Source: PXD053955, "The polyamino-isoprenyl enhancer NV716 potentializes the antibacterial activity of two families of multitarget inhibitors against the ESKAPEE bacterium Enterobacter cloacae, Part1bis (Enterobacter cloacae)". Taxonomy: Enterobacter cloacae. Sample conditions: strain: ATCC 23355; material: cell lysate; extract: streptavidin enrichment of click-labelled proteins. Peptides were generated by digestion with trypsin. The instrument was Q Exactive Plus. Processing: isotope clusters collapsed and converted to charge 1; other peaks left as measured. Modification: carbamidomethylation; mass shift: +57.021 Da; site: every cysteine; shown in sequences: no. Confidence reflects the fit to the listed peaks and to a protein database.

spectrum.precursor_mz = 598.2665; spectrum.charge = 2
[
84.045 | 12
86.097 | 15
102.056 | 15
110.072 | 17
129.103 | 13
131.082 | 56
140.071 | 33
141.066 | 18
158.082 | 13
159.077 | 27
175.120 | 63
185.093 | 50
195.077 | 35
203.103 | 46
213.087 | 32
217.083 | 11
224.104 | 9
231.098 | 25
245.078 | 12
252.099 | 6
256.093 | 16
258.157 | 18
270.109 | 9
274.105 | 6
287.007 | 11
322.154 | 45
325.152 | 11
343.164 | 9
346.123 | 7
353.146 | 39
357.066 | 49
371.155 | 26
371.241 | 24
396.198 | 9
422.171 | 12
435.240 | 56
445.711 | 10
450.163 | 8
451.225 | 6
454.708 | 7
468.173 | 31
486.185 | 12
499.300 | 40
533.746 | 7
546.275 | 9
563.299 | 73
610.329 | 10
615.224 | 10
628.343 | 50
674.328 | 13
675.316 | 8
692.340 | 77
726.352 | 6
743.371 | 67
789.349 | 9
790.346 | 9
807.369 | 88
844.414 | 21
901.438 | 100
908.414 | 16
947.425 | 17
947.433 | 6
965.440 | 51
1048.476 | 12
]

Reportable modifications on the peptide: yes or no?
Yes, oxidation on M9.

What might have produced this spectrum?
ETGTDEQLM(+15.99)R
Assignment confidence: very strong, 99%

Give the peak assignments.
84.045 → immonium E-H2O
86.097 → immonium L/I
102.056 → a1
131.082 → internal TG-CO
141.066 → internal TG-H2O
159.077 → internal TG
175.120 → y1
203.103 → a2
213.087 → b2-H2O
217.083 → internal TD
231.098 → b2
245.078 → internal DE
256.093 → internal GTD-H2O
258.157 → y2-CH4SO
270.109 → b3-H2O
274.105 → internal GTD
322.154 → y2
346.123 → internal TDE
371.155 → b4-H2O
371.241 → y3-CH4SO
435.240 → y3
445.711 → y7-H2O(2+)
454.708 → y7(2+)
486.185 → b5-H2O
499.300 → y4-CH4SO
533.746 → y9(2+)
546.275 → y4-NH3
563.299 → y4
615.224 → b6-H2O
628.343 → y5-CH4SO
674.328 → y5-H2O
675.316 → y5-NH3
692.340 → y5
743.371 → y6-CH4SO
789.349 → y6-H2O
790.346 → y6-NH3
807.369 → y6
844.414 → y7-CH4SO
901.438 → y8-CH4SO
908.414 → y7
947.425 → y8-H2O
965.440 → y8
1048.476 → y9-H2O